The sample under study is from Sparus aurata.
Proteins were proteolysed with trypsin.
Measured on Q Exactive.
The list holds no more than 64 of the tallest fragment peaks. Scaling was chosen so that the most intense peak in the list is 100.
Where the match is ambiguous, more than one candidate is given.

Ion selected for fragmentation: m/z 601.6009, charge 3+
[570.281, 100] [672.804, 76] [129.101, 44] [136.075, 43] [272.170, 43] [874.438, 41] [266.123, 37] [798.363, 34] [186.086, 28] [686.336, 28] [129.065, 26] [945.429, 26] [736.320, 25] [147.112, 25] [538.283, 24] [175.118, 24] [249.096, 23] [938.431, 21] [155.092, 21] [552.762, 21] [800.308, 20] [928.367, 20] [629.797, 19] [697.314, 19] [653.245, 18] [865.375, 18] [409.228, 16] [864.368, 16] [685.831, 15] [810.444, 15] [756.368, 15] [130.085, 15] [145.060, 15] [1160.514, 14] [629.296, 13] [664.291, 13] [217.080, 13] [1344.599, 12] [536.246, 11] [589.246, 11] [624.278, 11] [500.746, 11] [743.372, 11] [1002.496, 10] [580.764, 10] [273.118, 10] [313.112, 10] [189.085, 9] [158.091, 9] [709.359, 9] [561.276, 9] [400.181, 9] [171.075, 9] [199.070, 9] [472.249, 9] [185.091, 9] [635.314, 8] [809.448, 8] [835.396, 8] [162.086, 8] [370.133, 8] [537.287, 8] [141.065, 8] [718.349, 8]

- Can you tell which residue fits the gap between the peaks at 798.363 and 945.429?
  The peaks are 147.066 apart, matching phenylalanine (F) with residue mass 147.068.

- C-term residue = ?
  R, arginine.

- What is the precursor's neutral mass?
  Subtract 1.00728 from the m/z and multiply the result by 3: 1801.781 Da.

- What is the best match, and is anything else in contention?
  AGGGSEPSSQFTC(cam)QHPR (99%)

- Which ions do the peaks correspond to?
  129.065 = b2 | 158.091 = a3 | 175.118 = y1 | 186.086 = b3 | 272.170 = y2 | 400.181 = PSSQ internal | 409.228 = y3 | 537.287 = y4 | 580.764 = y9++ | 624.278 = y10++ | 664.291 = y11-NH3++ | 672.804 = y11++ | 697.314 = y5 | 798.363 = y6 | 945.429 = y7 | 1160.514 = y9 | 1344.599 = y11